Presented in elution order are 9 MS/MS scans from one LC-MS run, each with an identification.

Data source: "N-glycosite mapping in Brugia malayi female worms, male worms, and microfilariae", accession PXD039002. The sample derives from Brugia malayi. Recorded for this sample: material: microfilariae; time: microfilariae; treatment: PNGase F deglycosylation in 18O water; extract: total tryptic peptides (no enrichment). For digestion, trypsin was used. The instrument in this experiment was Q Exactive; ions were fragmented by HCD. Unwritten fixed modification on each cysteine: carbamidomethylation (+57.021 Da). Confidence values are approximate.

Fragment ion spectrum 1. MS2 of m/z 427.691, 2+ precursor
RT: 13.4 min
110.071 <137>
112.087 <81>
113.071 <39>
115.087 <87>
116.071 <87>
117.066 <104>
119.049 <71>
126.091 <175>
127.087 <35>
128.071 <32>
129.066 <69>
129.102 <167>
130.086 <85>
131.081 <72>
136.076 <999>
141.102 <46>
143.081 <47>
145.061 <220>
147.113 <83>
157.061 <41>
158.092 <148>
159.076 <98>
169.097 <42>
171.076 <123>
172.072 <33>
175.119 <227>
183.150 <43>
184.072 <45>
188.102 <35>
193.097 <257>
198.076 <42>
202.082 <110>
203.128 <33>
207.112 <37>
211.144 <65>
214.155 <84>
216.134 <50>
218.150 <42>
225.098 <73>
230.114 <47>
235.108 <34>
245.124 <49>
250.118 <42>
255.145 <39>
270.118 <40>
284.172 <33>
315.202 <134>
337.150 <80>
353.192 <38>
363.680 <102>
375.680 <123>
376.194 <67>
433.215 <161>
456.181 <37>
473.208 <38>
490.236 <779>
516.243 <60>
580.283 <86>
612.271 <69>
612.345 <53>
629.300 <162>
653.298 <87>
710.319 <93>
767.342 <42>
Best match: SGGYGGGGSR
Reliability: 99%
Close rivals: none
Modified residues: none
Formula: C33H51N13O14
Intensity explained: 49%
Peak annotations: R-NH3 immonium (112.087) | a2 (117.066) | Y immonium (136.076) | b2 (145.061) | y1-NH3 (158.092) | GGG internal (172.072) | y1 (175.119) | b3-H2O (184.072) | b3 (202.082) | y2-NH3 (245.124) | y4 (376.194) | y5 (433.215) | y6-NH3 (473.208) | y6 (490.236) | y7 (653.298) | y8 (710.319) | y9 (767.342)

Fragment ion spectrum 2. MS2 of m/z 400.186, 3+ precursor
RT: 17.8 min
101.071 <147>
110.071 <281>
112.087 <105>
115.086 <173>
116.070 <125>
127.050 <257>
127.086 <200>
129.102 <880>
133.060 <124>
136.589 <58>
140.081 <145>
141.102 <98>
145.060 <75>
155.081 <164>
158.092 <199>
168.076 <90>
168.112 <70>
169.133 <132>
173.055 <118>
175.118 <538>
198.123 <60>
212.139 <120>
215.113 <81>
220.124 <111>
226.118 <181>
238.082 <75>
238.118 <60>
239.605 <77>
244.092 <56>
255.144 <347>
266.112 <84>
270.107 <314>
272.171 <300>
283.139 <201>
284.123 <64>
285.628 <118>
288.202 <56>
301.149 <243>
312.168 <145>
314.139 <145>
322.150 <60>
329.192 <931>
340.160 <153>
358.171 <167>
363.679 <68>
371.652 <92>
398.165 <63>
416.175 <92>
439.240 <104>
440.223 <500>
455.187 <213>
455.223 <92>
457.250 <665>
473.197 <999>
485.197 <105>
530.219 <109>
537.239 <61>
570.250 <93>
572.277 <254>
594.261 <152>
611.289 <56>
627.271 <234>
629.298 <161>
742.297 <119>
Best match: GDKGDPGDQGPR
Reliability: 99%
Close rivals: none
Modified residues: none
Formula: C47H75N17O20
Intensity explained: 69%
Peak annotations: Q immonium (101.071) | R-NH3 immonium (112.087) | PG-CO internal (127.086) | y2++ (136.589) | a2 (145.060) | PG internal (155.081) | y1-NH3 (158.092) | b2 (173.055) | y1 (175.118) | DQ internal (244.092) | y2-NH3 (255.144) | GDP internal (270.107) | y2 (272.171) | b3-H2O (283.139) | b3-NH3 (284.123) | b6++ (285.628) | b3 (301.149) | y3-NH3 (312.168) | b7++ (314.139) | y3 (329.192) | b4-H2O (340.160) | b4 (358.171) | y7++ (363.679) | b8++ (371.652) | PGDQ internal (398.165) | DKGD internal (416.175) | y4-H2O (439.240) | y4-NH3 (440.223) | b5-H2O (455.187) | y4 (457.250) | b5 (473.197) | b6 (570.250) | y5 (572.277) | y6-H2O (611.289) | b7 (627.271) | y6 (629.298) | b8 (742.297)

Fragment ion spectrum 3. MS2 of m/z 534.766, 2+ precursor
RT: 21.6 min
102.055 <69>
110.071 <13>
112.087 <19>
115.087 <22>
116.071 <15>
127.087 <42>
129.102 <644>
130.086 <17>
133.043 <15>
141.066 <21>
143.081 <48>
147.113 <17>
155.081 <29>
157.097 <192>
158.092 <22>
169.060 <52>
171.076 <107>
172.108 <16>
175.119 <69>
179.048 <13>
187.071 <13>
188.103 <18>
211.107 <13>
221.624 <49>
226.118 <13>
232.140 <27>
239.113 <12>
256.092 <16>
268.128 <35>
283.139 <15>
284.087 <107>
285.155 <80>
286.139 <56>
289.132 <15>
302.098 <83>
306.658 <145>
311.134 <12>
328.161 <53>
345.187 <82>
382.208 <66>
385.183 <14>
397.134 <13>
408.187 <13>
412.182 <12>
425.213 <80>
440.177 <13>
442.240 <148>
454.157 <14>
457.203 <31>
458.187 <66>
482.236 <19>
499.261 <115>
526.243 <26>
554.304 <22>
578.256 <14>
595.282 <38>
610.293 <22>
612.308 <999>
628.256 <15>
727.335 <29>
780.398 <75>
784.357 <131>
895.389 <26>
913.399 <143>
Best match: KCPEGPAGPR
Reliability: 90%
Close rivals: none
Modified residues: only the fixed ones
Formula: C44H73N15O14S
Intensity explained: 7%
Peak annotations: E immonium (102.055) | R-NH3 immonium (112.087) | C(cam) immonium (133.043) | y1-NH3 (158.092) | y1 (175.119) | b2 (289.132) | prec-NH3++ (526.243) | y6 (554.304) | y8 (780.398)

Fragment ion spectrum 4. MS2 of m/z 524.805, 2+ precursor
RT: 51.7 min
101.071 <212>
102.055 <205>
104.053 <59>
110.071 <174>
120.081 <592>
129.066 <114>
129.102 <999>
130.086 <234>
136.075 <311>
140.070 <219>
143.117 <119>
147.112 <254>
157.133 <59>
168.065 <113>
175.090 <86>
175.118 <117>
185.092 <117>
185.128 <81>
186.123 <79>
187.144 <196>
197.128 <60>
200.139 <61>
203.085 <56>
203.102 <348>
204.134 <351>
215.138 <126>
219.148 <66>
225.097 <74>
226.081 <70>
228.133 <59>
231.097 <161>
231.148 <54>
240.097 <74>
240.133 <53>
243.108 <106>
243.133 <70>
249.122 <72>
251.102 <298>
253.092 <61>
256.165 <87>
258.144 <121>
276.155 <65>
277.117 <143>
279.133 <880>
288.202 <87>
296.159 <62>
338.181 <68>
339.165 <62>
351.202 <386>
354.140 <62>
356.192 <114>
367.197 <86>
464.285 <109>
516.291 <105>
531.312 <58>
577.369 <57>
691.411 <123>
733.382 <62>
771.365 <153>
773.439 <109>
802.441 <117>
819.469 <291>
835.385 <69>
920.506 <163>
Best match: KFEIAALEK
Reliability: 99%
Close rivals: none
Modified residues: none
Formula: C49H81N11O14
Intensity explained: 28%
Peak annotations: E immonium (102.055) | F immonium (120.081) | y1-H2O (129.102) | y1-NH3 (130.086) | y1 (147.112) | y2-H2O (258.144) | y2 (276.155) | prec-NH3++ (516.291) | y5 (531.312) | y7 (773.439) | y8 (920.506)
Likely co-fragmented peptide: TEQNLIFGK, charge 2, m/z 525.28; its peaks: y2 (204.134) | b2 (231.097) | y3 (351.202) | y4 (464.285) | y5 (577.369) | y6 (691.411) | y7 (819.469)

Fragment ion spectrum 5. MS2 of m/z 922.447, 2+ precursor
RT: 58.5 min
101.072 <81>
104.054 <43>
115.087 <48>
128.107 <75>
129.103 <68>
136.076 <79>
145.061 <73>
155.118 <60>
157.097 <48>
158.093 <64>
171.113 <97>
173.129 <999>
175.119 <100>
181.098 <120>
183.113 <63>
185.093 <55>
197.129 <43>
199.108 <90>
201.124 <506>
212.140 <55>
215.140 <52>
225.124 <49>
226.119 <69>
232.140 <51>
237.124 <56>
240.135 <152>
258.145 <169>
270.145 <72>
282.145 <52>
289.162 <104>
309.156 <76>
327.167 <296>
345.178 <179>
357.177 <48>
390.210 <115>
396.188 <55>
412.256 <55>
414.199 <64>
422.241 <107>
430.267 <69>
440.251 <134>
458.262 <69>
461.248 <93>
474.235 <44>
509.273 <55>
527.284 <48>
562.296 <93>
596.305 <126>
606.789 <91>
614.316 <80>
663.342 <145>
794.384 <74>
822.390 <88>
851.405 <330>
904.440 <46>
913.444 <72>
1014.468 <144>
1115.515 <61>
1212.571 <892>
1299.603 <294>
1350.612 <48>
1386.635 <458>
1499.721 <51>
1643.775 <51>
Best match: TVGSISSPTYGMTTATGGR
Reliability: 99%
Close rivals: none
Modified residues: none
Formula: C76H126N22O29S
Intensity explained: 83%
Peak annotations: M immonium (104.054) | VG-CO internal (129.103) | Y immonium (136.076) | GS internal (145.061) | VG internal (157.097) | y1-NH3 (158.093) | PT-CO internal (171.113) | a2 (173.129) | y1 (175.119) | PT-H2O internal (181.098) | b2-H2O (183.113) | SP internal (185.093) | PT internal (199.108) | b2 (201.124) | y2 (232.140) | b3-H2O (240.135) | b3 (258.145) | y3 (289.162) | b4-H2O (327.167) | b4 (345.178) | y4 (390.210) | a5 (430.267) | b5-H2O (440.251) | b5 (458.262) | y5 (461.248) | b6-H2O (527.284) | y6 (562.296) | y12++ (606.789) | b7-H2O (614.316) | y7 (663.342) | y8 (794.384) | y17++ (822.390) | y9 (851.405) | prec-H2O++ (913.444) | y10 (1014.468) | y11 (1115.515) | y12 (1212.571) | y13 (1299.603) | y14 (1386.635) | y15 (1499.721) | y17 (1643.775)

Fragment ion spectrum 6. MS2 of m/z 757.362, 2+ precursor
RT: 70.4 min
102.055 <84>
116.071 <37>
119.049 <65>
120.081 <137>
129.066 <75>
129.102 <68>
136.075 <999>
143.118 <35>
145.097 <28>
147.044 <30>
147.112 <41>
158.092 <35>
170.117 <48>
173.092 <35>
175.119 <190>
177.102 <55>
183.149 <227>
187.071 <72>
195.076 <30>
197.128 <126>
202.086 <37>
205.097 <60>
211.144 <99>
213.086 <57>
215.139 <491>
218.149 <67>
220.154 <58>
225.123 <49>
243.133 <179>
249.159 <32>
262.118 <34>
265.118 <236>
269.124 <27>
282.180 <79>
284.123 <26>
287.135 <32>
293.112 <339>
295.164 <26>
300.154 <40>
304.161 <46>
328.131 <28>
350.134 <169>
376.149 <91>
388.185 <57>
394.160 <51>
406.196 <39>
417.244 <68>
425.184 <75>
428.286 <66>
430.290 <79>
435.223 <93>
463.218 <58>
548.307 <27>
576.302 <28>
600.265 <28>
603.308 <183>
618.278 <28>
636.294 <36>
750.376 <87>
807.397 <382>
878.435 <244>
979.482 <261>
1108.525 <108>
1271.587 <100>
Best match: EIYETAGFGEIER
Reliability: 99%
Close rivals: none
Modified residues: none
Formula: C67H100N16O24
Intensity explained: 72%
Peak annotations: a1 (102.055) | F immonium (120.081) | AG internal (129.066) | Y immonium (136.075) | TA-CO internal (145.097) | y1-NH3 (158.092) | TA internal (173.092) | y1 (175.119) | GF-CO internal (177.102) | GE internal (187.071) | GF internal (205.097) | a2 (215.139) | b2-H2O (225.123) | b2 (243.133) | GFG internal (262.118) | YE-CO internal (265.118) | y2-NH3 (287.135) | YE internal (293.112) | GEI internal (300.154) | y2 (304.161) | YET-H2O internal (376.149) | b3-H2O (388.185) | YET internal (394.160) | b3 (406.196) | y3 (417.244) | y5 (603.308) | b5-H2O (618.278) | y6 (750.376) | y7 (807.397) | y8 (878.435) | y9 (979.482) | y10 (1108.525) | y11 (1271.587)

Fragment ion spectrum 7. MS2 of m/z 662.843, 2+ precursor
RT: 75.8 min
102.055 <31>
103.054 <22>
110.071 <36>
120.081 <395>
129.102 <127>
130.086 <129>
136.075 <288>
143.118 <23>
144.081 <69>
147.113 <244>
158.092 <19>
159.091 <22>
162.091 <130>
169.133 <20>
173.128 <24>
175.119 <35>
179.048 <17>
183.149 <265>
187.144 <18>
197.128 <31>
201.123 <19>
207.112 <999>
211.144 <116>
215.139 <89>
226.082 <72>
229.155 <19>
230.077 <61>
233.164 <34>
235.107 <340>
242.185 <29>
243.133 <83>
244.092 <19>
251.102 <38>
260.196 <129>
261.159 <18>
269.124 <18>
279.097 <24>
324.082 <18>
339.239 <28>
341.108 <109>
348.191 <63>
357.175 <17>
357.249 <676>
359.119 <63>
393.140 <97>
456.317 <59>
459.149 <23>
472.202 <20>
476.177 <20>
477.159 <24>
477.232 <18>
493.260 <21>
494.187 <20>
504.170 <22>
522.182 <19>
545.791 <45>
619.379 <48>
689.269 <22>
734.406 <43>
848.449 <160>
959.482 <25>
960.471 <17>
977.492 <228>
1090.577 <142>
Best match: SFIENDYVPLK
Reliability: 99%
Close rivals: none
Modified residues: none
Formula: C62H93N13O19
Intensity explained: 90%
Peak annotations: E immonium (102.055) | F immonium (120.081) | y1-H2O (129.102) | y1-NH3 (130.086) | Y immonium (136.075) | y1 (147.113) | VP-CO internal (169.133) | PL-CO internal (183.149) | VP internal (197.128) | a2 (207.112) | PL internal (211.144) | IE-CO internal (215.139) | EN-H2O internal (226.082) | ND internal (230.077) | FI-CO internal (233.164) | b2 (235.107) | y2-H2O (242.185) | IE internal (243.133) | EN internal (244.092) | DY-CO internal (251.102) | y2 (260.196) | FI internal (261.159) | DY internal (279.097) | y3-H2O (339.239) | END-H2O internal (341.108) | b3 (348.191) | IEN internal (357.175) | y3 (357.249) | END internal (359.119) | NDY internal (393.140) | y4 (456.317) | IEND internal (472.202) | b4 (477.232) | ENDY internal (522.182) | y9++ (545.791) | y5 (619.379) | b6-NH3 (689.269) | y6 (734.406) | y7 (848.449) | y8-H2O (959.482) | y8-NH3 (960.471) | y8 (977.492) | y9 (1090.577)

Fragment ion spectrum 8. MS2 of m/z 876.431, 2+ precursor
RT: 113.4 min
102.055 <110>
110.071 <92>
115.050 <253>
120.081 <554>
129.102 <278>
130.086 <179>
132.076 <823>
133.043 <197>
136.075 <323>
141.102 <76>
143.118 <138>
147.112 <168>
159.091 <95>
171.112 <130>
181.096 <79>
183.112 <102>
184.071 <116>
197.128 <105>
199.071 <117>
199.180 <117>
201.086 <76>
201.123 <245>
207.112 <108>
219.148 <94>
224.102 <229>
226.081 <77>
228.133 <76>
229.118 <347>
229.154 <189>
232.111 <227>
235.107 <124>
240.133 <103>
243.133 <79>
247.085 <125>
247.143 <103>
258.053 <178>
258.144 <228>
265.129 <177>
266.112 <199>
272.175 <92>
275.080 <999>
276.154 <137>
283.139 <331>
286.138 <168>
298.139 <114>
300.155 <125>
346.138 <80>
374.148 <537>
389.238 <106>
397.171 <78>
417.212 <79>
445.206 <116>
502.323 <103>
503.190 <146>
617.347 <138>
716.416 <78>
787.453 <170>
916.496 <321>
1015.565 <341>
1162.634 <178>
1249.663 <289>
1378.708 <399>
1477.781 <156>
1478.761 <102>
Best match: NCVESFVEAVDLIEK
Reliability: 99%
Close rivals: none
Modified residues: only the fixed ones
Formula: C76H122N18O27S
Intensity explained: 63%
Peak annotations: E immonium (102.055) | F immonium (120.081) | y1-H2O (129.102) | y1-NH3 (130.086) | C(cam) immonium (133.043) | AV-CO internal (143.118) | y1 (147.112) | AV internal (171.112) | EA internal (201.086) | VE-CO internal (201.123) | SF-CO internal (207.112) | FV-CO internal (219.148) | VE internal (229.118) | SF internal (235.107) | IE internal (243.133) | a2 (247.085) | FV internal (247.143) | b2-NH3 (258.053) | y2-H2O (258.144) | b2 (275.080) | y2 (276.154) | AVD internal (286.138) | VEA internal (300.155) | b3 (374.148) | y3 (389.238) | y4 (502.323) | b4 (503.190) | y5 (617.347) | y6 (716.416) | y7 (787.453) | y8 (916.496) | y9 (1015.565) | y10 (1162.634) | y11 (1249.663) | y12 (1378.708) | y13 (1477.781)

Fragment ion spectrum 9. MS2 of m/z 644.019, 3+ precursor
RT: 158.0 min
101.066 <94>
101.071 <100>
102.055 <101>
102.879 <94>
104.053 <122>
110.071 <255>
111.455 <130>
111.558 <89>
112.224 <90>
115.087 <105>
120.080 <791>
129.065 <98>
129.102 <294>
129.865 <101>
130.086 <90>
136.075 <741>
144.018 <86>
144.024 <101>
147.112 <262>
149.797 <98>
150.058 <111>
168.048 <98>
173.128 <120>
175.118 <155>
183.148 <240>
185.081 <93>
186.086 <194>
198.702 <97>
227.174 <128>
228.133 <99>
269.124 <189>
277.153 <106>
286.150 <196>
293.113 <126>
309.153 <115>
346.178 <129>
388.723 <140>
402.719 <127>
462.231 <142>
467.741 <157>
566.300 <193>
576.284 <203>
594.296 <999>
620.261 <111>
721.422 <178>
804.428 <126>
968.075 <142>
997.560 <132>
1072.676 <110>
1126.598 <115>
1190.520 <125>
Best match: ERPPNPIEYLANYLLK
Reliability: 90%
Close rivals: none
Modified residues: none
Formula: C90H140N22O25
Intensity explained: 48%
Peak annotations: a1 (102.055) | y1-H2O (129.102) | y1-NH3 (130.086) | Y immonium (136.075) | y1 (147.112) | b2-NH3 (269.124) | b2 (286.150) | PPN internal (309.153) | b6++ (346.178) | b7++ (402.719) | YLAN internal (462.231) | a5 (566.300) | b5-H2O (576.284) | b5 (594.296) | y6 (721.422) | b7 (804.428) | y8 (997.560) | y9 (1126.598)